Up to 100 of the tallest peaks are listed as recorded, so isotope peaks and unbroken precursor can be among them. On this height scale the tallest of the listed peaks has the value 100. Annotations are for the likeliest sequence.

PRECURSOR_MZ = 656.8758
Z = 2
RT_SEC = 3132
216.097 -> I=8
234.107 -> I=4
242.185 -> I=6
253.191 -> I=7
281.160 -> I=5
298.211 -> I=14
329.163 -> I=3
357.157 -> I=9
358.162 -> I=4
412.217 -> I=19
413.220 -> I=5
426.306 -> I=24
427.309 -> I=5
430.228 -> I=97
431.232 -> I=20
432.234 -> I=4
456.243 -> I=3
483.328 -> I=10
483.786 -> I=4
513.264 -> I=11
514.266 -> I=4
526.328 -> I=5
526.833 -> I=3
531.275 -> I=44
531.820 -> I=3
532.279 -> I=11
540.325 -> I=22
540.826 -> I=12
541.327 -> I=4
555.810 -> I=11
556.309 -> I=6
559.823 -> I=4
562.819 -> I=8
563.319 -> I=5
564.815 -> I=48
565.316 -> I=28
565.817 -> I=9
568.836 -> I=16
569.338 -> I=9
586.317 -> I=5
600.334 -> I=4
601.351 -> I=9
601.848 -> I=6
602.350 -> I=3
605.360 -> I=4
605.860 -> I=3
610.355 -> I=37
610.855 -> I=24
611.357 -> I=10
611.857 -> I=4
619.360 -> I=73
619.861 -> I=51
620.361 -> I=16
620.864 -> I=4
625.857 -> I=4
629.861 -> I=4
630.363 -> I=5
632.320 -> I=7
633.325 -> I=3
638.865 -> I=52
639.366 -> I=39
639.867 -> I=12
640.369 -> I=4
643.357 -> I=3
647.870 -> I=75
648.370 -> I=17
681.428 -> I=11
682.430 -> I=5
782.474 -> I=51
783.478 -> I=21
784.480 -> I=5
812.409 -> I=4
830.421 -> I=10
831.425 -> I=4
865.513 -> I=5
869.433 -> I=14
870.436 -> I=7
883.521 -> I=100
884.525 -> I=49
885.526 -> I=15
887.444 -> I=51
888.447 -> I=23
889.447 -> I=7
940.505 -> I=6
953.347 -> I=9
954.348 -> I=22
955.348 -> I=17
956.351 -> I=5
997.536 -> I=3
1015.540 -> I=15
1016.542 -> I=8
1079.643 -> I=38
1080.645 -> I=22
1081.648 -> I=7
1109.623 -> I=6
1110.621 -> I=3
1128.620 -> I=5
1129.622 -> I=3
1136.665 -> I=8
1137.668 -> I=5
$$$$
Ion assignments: 234.107 is y3 +GTG; 430.228 is y5 +PV; 531.275 is y6 +T; 632.320 is y7 +T; 830.421 is y9 +PT; 887.444 is y10 +G; 1015.540 is y11 +K; 1128.620 is y12 +I; 564.815 is y12++; 600.334 is y13++ +A; 298.211 is b3 +IAI; 426.306 is b4 +K; 483.328 is b5 +G; 681.428 is b7 +PT; 782.474 is b8 +T; 883.521 is b9 +T; 1079.643 is b11 +PV; 540.325 is b11++; 1136.665 is b12 +G; 568.836 is b12++; 619.360 is b13++ +T; 216.097 is y3-H2O; 412.217 is y5-H2O; 513.264 is y6-H2O; 812.409 is y9-H2O; 869.433 is y10-H2O; 997.536 is y11-H2O; 555.810 is y12-H2O++; 865.513 is b9-H2O; 610.355 is b13-H2O++; 647.870 is prec-H2O++; 242.185 is internal-IK; 413.220 is y5-H2O 13C; 427.309 is b4 13C; 431.232 is y5 13C; 432.234 is y5 13C2; 514.266 is y6-H2O 13C; 532.279 is y6 13C; 540.826 is b11++ 13C; 541.327 is b11++ 13C2; 556.309 is y12-H2O++ 13C; 565.316 is y12++ 13C; 565.817 is y12++ 13C2; 569.338 is b12++ 13C; 610.855 is b13-H2O++ 13C; 611.357 is b13-H2O++ 13C2; 611.857 is b13-H2O++ 13C3; 619.861 is b13++ 13C; 620.361 is b13++ 13C2; 620.864 is b13++ 13C3; 633.325 is y7 13C; 648.370 is prec-H2O++ 13C; 682.430 is b7 13C; 783.478 is b8 13C; 784.480 is b8 13C2; 831.425 is y9 13C; 870.436 is y10-H2O 13C; 884.525 is b9 13C; 885.526 is b9 13C2; 888.447 is y10 13C; 889.447 is y10 13C2; 1016.542 is y11 13C; 1080.645 is b11 13C; 1081.648 is b11 13C2; 1129.622 is y12 13C; 1137.668 is b12 13C
Rank 1: IAIKGPTTTPVGTG
Certainty: firm
Modified residues: none | Calculated mass: 1311.7398 Da | Bond coverage: 11 of 13 | Neutral mass: 1311.737 Da | Residues whose order the peaks leave open: P6-T7, P10-V11

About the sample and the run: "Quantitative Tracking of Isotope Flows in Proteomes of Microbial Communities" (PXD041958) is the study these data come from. Conditions of this sample: organism: acid mine drainage microbial community; material: biofilm; time: time point 0; setting: laboratory bioreactor, 40 °C, aerobic. Proteins were digested with trypsin. MS/MS on LTQ Orbitrap Velos, fragmentation by CID.